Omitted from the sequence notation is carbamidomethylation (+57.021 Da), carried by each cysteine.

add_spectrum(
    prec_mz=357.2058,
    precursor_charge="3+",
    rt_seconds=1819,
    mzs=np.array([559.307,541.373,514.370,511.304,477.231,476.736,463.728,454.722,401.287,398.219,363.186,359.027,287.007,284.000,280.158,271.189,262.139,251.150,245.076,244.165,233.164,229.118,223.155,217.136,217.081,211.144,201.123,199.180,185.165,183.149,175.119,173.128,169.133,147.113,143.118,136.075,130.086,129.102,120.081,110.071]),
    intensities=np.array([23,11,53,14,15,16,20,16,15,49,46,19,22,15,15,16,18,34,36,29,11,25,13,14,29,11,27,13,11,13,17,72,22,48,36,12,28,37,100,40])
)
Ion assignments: 147.113: y1 +K, 262.139: y2 +D, 363.186: y3 +T, 559.307: y5 +PV, 280.158: y5++, 398.219: b3 +FLH, 511.304: b4 +L, 129.102: y1-H2O, 130.086: y1-NH3, 233.164: a2, 110.071: immonium H, 120.081: immonium F
Suggested sequence: FLHLPVTDK
Posterior probability: 99%
Other candidates: none in contention
Modified residues: none | Error: -1.1 ppm | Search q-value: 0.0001 | Precursor neutral mass: 1068.596 Da

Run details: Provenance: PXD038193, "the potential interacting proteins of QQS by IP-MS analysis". Species sampled: Arabidopsis thaliana. Digested with trypsin. Acquisition: HCD on LTQ.